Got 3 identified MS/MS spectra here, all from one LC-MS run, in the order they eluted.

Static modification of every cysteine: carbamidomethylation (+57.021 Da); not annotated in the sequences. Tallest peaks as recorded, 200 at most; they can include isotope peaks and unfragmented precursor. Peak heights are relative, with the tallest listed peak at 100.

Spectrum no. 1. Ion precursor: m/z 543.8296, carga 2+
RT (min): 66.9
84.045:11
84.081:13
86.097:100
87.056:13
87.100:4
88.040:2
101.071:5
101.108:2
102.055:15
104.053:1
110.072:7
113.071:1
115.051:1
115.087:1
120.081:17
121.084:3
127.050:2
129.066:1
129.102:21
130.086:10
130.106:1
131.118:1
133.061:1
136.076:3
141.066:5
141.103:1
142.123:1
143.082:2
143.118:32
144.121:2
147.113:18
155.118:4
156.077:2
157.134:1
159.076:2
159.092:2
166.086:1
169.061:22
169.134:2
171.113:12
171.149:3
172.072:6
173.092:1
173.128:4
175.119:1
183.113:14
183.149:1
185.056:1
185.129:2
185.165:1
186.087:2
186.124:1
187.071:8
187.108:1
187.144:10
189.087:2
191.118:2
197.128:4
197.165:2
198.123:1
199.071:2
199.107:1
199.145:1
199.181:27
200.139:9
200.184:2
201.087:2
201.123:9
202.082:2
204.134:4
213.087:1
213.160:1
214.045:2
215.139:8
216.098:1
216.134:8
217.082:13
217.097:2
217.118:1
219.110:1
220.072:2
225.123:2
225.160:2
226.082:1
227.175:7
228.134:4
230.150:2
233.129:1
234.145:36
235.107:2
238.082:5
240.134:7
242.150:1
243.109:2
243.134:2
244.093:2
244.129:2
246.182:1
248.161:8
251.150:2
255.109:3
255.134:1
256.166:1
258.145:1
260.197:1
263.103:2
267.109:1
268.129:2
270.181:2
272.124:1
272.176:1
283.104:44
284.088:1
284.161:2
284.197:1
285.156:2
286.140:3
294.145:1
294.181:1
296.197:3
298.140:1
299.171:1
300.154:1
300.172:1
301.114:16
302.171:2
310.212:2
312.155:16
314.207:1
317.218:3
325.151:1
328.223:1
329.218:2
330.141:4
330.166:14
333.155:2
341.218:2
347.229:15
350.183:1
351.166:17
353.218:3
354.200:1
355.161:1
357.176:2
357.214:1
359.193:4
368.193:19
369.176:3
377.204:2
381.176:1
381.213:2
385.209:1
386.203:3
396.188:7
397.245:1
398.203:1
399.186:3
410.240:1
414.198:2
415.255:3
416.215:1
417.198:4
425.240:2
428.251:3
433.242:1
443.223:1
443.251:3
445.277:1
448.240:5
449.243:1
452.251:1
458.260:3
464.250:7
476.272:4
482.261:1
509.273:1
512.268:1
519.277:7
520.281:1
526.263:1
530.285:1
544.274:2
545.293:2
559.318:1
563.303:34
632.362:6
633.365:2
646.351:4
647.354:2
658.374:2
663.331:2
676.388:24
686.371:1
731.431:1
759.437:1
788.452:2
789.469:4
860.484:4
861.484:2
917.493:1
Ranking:
1) LITLSNQLGK (99%)
Molecular formula: C48H87N13O15
Observed mass: 1085.645 Da
Peak annotations: 147.113 y1 | 204.134 y2 | 317.218 y3 | 445.277 y4 | 559.318 y5 | 646.351 y6 | 759.437 y7 | 860.484 y8 | 227.175 b2 | 328.223 b3 | 129.102 y1-H2O | 130.086 y1-NH3 | 186.124 y2-H2O | 187.108 y2-NH3 | 428.251 y4-NH3 | 310.212 b3-H2O | 199.181 a2 | 284.161 internal-TLS-H2O | 299.171 internal-QLG | 302.171 internal-TLS | 330.141 internal-SNQ | 415.255 internal-ITLS | 416.215 internal-TLSN | 443.223 internal-LSNQ | 84.045 immonium Q-NH3 | 84.081 immonium K-NH3 | 86.097 immonium L/I | 87.056 immonium N | 101.071 immonium Q | 101.108 immonium K | 87.100 immonium L/I M+1 | 130.106 y1-H2O M+1 | 200.184 a2 M+1 | 647.354 y6 M+1 | 861.484 y8 M+1

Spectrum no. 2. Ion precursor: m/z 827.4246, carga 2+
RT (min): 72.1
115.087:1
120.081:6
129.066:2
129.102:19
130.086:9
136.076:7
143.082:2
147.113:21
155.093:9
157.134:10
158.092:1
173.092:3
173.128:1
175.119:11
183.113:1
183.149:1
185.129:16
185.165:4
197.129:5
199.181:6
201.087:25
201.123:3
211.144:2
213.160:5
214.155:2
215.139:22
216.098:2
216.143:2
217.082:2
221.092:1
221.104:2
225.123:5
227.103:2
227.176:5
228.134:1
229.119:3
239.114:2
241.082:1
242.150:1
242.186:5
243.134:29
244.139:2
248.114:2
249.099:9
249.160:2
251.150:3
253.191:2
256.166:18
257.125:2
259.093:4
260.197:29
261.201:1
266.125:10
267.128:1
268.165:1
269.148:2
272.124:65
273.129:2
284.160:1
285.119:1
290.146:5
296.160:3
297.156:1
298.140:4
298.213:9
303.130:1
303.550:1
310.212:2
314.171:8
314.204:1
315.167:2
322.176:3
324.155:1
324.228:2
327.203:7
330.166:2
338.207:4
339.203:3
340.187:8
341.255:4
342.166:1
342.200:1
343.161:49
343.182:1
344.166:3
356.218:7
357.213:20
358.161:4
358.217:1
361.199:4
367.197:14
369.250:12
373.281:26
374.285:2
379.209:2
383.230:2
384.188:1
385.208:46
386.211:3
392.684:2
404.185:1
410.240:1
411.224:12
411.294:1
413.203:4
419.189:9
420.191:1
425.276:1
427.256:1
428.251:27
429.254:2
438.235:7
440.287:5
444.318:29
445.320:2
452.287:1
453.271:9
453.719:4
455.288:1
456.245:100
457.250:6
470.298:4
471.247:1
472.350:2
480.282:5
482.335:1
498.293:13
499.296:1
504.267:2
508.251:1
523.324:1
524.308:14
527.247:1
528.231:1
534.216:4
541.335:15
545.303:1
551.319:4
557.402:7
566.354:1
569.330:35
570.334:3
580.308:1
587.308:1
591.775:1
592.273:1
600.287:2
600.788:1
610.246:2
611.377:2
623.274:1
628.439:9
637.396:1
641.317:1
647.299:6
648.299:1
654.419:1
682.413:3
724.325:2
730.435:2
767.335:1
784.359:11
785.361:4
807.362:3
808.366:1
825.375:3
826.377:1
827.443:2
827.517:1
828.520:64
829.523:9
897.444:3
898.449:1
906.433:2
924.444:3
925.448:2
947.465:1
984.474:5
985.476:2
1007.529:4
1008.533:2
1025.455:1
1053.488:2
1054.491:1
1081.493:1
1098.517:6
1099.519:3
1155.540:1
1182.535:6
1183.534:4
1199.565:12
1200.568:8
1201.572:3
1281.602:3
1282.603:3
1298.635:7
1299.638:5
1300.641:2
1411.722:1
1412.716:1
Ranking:
1) ELIVTNSIHLDEDR (99%)
Molecular formula: C70H116N20O26
Observed mass: 1652.835 Da
Peak annotations: 175.119 y1 | 290.146 y2 | 419.189 y3 | 534.216 y4 | 647.299 y5 | 784.359 y6 | 897.444 y7 | 984.474 y8 | 1098.517 y9 | 1199.565 y10 | 600.287 y10^2 | 1298.635 y11 | 1411.722 y12 | 243.134 b2 | 356.218 b3 | 455.288 b4 | 158.092 y1-NH3 | 767.335 y6-NH3 | 1081.493 y9-NH3 | 1182.535 y10-NH3 | 591.775 y10-NH3^2 | 1281.602 y11-NH3 | 225.123 b2-H2O | 338.207 b3-H2O | 215.139 a2 | 216.143 a2 M+1 | 244.139 b2 M+1 | 420.191 y3 M+1 | 592.273 y10-NH3^2 M+1 | 600.788 y10^2 M+1 | 648.299 y5 M+1 | 785.361 y6 M+1 | 898.449 y7 M+1 | 985.476 y8 M+1 | 1099.519 y9 M+1 | 1183.534 y10-NH3 M+1 | 1200.568 y10 M+1 | 1201.572 y10 M+2 | 1282.603 y11-NH3 M+1 | 1299.638 y11 M+1 | 1300.641 y11 M+2 | 1412.716 y12 M+1
Likely interfering peptide: HQIEDTTVEEVLIK/2 at m/z 827.44, with 147.113 y1 | 260.197 y2 | 266.125 b2 | 373.281 y3 | 379.209 b3 | 472.350 y4 | 508.251 b4 | 623.274 b5 | 724.325 b6 | 730.435 y6 | 825.375 b7 | 924.444 b8 | 1053.488 b9

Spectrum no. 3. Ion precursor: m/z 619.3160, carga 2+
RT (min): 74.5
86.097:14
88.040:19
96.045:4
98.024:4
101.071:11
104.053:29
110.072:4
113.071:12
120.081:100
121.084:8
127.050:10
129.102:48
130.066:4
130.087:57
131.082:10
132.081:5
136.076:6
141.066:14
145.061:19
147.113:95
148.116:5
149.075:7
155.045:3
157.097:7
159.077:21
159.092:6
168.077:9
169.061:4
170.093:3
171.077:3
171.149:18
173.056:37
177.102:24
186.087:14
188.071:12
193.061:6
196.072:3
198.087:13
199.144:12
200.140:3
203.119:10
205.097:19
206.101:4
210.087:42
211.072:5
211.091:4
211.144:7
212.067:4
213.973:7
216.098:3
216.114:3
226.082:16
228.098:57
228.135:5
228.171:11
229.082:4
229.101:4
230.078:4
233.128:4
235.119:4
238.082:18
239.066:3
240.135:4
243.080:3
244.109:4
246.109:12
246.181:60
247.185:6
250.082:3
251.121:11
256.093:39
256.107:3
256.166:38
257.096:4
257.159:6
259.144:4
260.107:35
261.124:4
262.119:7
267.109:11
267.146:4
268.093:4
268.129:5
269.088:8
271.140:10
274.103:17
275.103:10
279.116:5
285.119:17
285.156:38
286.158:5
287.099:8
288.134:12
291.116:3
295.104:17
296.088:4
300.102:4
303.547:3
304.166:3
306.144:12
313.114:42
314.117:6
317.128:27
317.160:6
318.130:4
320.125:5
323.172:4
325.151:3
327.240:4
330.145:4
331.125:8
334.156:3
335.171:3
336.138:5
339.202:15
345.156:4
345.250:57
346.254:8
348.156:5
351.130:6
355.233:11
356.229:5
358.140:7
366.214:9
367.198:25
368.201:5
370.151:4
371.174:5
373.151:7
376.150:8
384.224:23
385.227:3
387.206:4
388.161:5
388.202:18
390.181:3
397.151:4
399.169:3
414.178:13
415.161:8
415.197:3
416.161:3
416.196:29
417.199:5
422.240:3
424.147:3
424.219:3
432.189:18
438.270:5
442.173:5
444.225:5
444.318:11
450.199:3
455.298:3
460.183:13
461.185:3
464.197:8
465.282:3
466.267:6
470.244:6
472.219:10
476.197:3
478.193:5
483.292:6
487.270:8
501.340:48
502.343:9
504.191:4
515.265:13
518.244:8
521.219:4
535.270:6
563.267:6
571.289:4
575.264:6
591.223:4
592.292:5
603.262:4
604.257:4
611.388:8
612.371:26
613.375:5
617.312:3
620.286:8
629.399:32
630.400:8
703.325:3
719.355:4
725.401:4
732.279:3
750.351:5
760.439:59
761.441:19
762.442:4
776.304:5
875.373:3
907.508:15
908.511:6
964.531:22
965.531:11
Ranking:
1) DGTGFMQGVVVK (99%)
Molecular formula: C54H88N14O17S
Observed mass: 1236.617 Da
Peak annotations: 147.113 y1 | 246.181 y2 | 345.250 y3 | 444.318 y4 | 501.340 y5 | 629.399 y6 | 760.439 y7 | 907.508 y8 | 964.531 y9 | 173.056 b2 | 274.103 b3 | 331.125 b4 | 478.193 b5 | 129.102 y1-H2O | 130.087 y1-NH3 | 228.171 y2-H2O | 327.240 y3-H2O | 612.371 y6-NH3 | 155.045 b2-H2O | 256.093 b3-H2O | 313.114 b4-H2O | 460.183 b5-H2O | 591.223 b6-H2O | 776.304 b8-H2O | 875.373 b9-H2O | 88.040 a1 | 145.061 a2 | 246.109 a3 | 450.199 a5 | 131.082 internal-GT-CO | 141.066 internal-GT-H2O | 157.097 internal-GV | 159.077 internal-GT | 171.149 internal-VV-CO | 177.102 internal-GF-CO | 186.087 internal-QG | 198.087 internal-GTG-H2O | 199.144 internal-VV | 205.097 internal-GF | 216.098 internal-GTG | 251.121 internal-FM-CO | 256.166 internal-GVV | 260.107 internal-MQ | 279.116 internal-FM | 285.156 internal-QGV | 288.134 internal-TGF-H2O | 306.144 internal-TGF | 317.128 internal-MQG | 336.138 internal-GFM | 355.233 internal-GVVV | 384.224 internal-QGVV | 416.196 internal-MQGV | 464.197 internal-GFMQ | 101.071 immonium Q | 104.053 immonium M | 120.081 immonium F | 121.084 immonium F M+1 | 148.116 y1 M+1 | 206.101 internal-GF M+1 | 247.185 y2 M+1 | 257.096 b3-H2O M+1 | 286.158 internal-QGV M+1 | 314.117 b4-H2O M+1 | 318.130 internal-MQG M+1 | 346.254 y3 M+1 | 385.227 internal-QGVV M+1 | 417.199 internal-MQGV M+1 | 461.185 b5-H2O M+1 | 502.343 y5 M+1 | 613.375 y6-NH3 M+1 | 630.400 y6 M+1 | 761.441 y7 M+1 | 762.442 y7 M+2 | 908.511 y8 M+1 | 965.531 y9 M+1

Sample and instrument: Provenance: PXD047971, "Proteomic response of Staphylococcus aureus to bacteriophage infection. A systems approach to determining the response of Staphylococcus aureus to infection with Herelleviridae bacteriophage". The biological source of the sample is Staphylococcus aureus. The study asks how a phage-resistant clinical Staphylococcus aureus strain of sequence type 239 responds to infection with a Herelleviridae phage. Exponential cultures were either infected with phage vB_SauM-515A1 at MOI 10 or left uninfected for 30 min, in three biological replicates, and analysed by proteomics alongside transcriptomics. Sample conditions: strain: SA191REV (sequence type 239); material: cells; medium: LB. Digested with trypsin. For these measurements the instrument was Q Exactive HF.